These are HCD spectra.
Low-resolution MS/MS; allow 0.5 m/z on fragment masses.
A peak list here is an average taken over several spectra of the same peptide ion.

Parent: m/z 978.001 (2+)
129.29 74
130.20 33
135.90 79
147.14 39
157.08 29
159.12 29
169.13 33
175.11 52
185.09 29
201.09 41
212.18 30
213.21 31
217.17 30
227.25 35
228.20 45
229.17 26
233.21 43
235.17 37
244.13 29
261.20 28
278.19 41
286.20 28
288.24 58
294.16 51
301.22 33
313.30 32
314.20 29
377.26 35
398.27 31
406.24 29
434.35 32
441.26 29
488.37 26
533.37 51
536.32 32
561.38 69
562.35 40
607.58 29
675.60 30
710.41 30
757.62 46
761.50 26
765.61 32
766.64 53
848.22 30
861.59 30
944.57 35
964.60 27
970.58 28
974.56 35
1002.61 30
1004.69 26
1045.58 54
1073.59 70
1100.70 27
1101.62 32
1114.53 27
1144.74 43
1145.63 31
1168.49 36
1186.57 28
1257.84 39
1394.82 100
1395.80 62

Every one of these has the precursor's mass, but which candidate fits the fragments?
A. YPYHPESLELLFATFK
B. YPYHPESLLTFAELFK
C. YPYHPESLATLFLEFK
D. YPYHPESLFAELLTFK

The answer is B. Matches (b and y ions) = 8 for A, 12 for B, 10 for C and 8 for D.

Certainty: almost certain, 99%
Peaks accounted for: 147.14 y1, 233.21 a2, 244.13 b2-NH3, 261.20 b2, 294.16 y2, 406.24 b3-H2O, 536.32 y4, 561.38 b4, 710.41 b12²⁺, 766.64 y13²⁺, 848.22 y14²⁺, 1100.70 b9, 1168.49 y10, 1394.82 y12, 1395.80 y12 M+1